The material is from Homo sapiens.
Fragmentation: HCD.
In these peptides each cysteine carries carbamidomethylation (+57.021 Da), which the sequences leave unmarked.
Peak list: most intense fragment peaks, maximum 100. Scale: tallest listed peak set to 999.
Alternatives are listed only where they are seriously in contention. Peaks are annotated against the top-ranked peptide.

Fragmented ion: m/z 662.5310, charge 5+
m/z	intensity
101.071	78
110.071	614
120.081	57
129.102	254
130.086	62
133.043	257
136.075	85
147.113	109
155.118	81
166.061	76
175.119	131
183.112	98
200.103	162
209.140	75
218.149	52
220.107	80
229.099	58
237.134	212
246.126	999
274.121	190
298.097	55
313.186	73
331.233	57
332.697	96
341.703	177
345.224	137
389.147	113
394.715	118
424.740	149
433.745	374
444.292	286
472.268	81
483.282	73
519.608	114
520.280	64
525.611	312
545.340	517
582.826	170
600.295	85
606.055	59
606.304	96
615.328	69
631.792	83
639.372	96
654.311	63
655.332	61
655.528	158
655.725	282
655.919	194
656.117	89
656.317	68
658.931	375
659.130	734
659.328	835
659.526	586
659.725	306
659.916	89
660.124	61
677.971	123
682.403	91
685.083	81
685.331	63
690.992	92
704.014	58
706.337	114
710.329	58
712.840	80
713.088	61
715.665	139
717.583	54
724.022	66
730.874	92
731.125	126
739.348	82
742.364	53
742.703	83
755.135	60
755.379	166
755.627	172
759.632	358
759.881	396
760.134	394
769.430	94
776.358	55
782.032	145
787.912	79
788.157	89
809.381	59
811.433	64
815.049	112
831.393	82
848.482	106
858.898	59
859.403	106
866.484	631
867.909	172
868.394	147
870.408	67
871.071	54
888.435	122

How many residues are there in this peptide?
It has 28 residues.

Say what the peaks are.
101.071  Imm-Q
110.071  Imm-H
133.043  a1
136.075  Imm-Y
175.119  y1
200.103  int AQ
246.126  a2
274.121  b2
298.097  int CH
313.186  int LAQ
332.697  y6-H2O++
341.703  y6++
345.224  y3
389.147  b3
424.740  y8-H2O++
433.745  y8++
444.292  y4
472.268  y13+++
483.282  y9++
525.611  y14+++
545.340  y5
582.826  y11++
600.295  b10++
639.372  y12++
658.931  prec-H2O^5
659.130  prec-NH3^5
659.328  prec-NH3^5 isotope
659.526  prec-NH3^5 2nd isotope
659.725  prec-NH3^5 3rd isotope
677.971  b16+++
682.403  y6
704.014  y18+++
715.665  b17+++
739.348  b18+++
742.364  y19+++
742.703  y19+++ isotope
769.430  y7
782.032  b19+++
787.912  y14++
815.049  b20+++
858.898  b14-H2O++
859.403  b14-H2O++ isotope
866.484  y8
867.909  b14++
888.435  b7

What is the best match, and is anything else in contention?
CLDNTRKPVDEYKDCHLAQVPSHTVVAR
Assignment confidence: high, 99%

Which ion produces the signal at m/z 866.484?
The ion observed at m/z 866.484 is y8. It represents the last 8 residues (PSHTVVAR), charge 1+.

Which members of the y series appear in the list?
y1, y3, y4, y5, y6, y7, y8, y9, y11, y12, y13, y14, y18 and y19.

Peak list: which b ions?
b2, b3, b7, b10, b14, b16, b17, b18, b19 and b20.

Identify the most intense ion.
The signal at m/z 246.126 corresponds to a2, namely the first 2 residues (CL), charge 1+, minus CO.